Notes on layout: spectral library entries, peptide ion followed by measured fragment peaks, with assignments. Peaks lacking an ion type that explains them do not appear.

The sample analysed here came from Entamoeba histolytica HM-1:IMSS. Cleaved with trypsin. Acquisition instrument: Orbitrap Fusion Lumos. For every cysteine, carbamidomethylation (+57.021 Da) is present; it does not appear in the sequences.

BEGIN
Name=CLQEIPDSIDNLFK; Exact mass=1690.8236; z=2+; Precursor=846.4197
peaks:
peak 229.1168 29 = int ID
peak 230.1131 30 = int QE-CO
peak 240.0982 35 = int QE-H2O
peak 242.1500 37 = int LQ
peak 246.1272 454 = a2
peak 258.1085 235 = int QE
peak 274.1220 216 = b2
peak 294.1812 43 = y2
peak 371.1926 124 = int LQE
peak 385.1539 51 = b3-NH3
peak 402.1805 299 = b3
peak 503.2285 44 = a4
peak 513.2125 40 = b4-H2O
peak 514.1951 53 = b4-NH3
peak 521.3080 105 = y4
peak 528.2307 59 = int PDSID
peak 531.2231 365 = b4
peak 616.3114 48 = a5
peak 636.3343 78 = y5
peak 642.2722 55 = int PDSIDN
peak 644.3069 31 = b5
peak 836.4510 113 = y7
peak 951.4783 43 = y8
peak 1030.5219 37 = y9-H2O
peak 1031.5048 77 = y9-NH3
peak 1048.5294 999 = y9
peak 1161.6133 142 = y10
peak 1290.6571 93 = y11
peak 1401.6888 64 = y12-NH3
peak 1418.7186 33 = y12
END
Confidence: almost certain

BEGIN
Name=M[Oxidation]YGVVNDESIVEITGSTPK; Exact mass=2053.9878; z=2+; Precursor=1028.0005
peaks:
peak 244.1657 329 = y2
peak 247.1087 77 = b2-CH4SO
peak 283.1114 593 = a2
peak 304.1303 132 = b3-CH4SO
peak 311.1061 999 = b2
peak 320.1612 72 = int YGV
peak 345.2132 101 = y3
peak 368.1278 722 = b3
peak 403.1982 123 = b4-CH4SO
peak 439.2012 620 = a4
peak 467.1963 525 = b4
peak 489.2660 231 = y5
peak 502.2668 71 = b5-CH4SO
peak 538.2706 82 = a5
peak 566.2648 142 = b5
peak 590.3148 393 = y6
peak 703.3961 207 = y7
peak 832.4399 346 = y8
peak 931.5088 399 = y9
peak 1044.5945 163 = y10
peak 1131.6243 250 = y11
peak 1260.6726 262 = y12
peak 1375.6982 272 = y13
peak 1472.7191 117 = y14-NH3
peak 1489.7390 728 = y14
peak 1588.8047 596 = y15
peak 1687.8685 66 = y16
peak 1744.8896 165 = y17
END
Confidence: almost certain

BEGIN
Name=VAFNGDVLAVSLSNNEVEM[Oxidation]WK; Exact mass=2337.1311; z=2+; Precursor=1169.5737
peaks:
peak 171.1126 286 = b2
peak 333.1919 270 = y2
peak 416.2299 215 = y3-CH4SO
peak 434.1683 240 = int FNGD
peak 480.2284 325 = y3
peak 587.2455 476 = b6-NH3
peak 604.2714 310 = b6
peak 609.2710 282 = y4
peak 686.3207 197 = b7-NH3
peak 1065.4709 282 = y8
peak 1152.4983 446 = y9
peak 1265.5845 238 = y10
peak 1288.6125 525 = y11-CH4SO
peak 1289.6204 529 = y11-CH4SO iso1
peak 1352.6112 999 = y11
peak 1451.6796 521 = y12
peak 1458.7267 366 = y13-CH4SO
peak 1522.7206 513 = y13
peak 1571.8055 447 = y14-CH4SO
peak 1635.8184 301 = y14
END
Confidence: almost certain